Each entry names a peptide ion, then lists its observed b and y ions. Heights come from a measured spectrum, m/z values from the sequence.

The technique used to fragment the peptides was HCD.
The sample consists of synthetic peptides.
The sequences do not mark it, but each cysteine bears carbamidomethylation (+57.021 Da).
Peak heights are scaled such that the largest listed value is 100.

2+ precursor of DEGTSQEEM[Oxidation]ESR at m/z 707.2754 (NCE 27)
175.119	8% <y1>
245.077	52% <b2>
262.151	16% <y2>
302.098	34% <b3>
391.194	14% <y3>
403.146	35% <b4>
462.690	6% <y7^2+>
490.178	7% <b5>
506.206	16% <y8^2+>
538.229	18% <y4>
556.730	10% <y9^2+>
585.241	31% <y10^2+>
618.237	9% <b6>
667.272	48% <y5>
796.314	63% <y6>
876.322	6% <b8>
924.373	40% <y7>
1011.405	100% <y8>
1112.452	14% <y9>
1169.474	35% <y10>

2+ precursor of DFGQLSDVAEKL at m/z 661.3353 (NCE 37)
132.102	4% <y1>
260.197	77% <y2>
263.103	100% <b2>
320.124	23% <b3>
389.239	26% <y3>
448.183	18% <b4>
460.277	41% <y4>
559.345	27% <y5>
561.267	10% <b5>
648.299	5% <b6>
674.372	12% <y6>
761.404	52% <y7>
874.488	47% <y8>
1002.547	2% <y9>
1059.568	30% <y10>

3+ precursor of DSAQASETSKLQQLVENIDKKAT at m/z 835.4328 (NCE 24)
744.370	25% <b14^2+>
1016.550	100% <y18^2+>
1052.068	75% <y19^2+>

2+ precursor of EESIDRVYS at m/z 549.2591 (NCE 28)
106.050	13% <y1>
259.092	18% <b2>
269.113	28% <y2>
524.283	10% <y4>
639.310	83% <y5>
730.337	11% <b6>
752.394	23% <y6>
829.405	26% <b7>
839.426	100% <y7>
992.468	8% <b8>

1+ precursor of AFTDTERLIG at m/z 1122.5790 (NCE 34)
219.113	14% <b2>
458.309	30% <y4>
536.235	9% <b5>
688.399	100% <y6>
821.379	23% <b7>
934.463	13% <b8>
1047.547	10% <b9>

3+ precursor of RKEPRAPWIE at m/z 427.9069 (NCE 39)
148.060	100% <y1>
261.145	7% <y2>
285.203	12% <b2>
334.204	46% <b5^2+>
369.722	25% <b6^2+>
414.246	46% <b3>
418.248	35% <b7^2+>
511.299	75% <b4>
835.490	6% <b7>

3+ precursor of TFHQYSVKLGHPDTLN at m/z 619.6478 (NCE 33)
133.061	100% <y1>
246.145	13% <y2>
249.123	8% <b2>
386.182	39% <b3>
497.769	3% <y9^2+>
514.241	20% <b4>
559.272	17% <y5>
649.836	35% <b11^2+>
677.304	12% <b5>
696.331	3% <y6>
698.362	5% <b12^2+>
753.353	7% <y7>
755.875	14% <b13^2+>
764.336	10% <b6>
804.910	13% <y14^2+>
806.399	14% <b14^2+>
862.941	7% <b15^2+>
866.437	8% <y8>
994.532	5% <y9>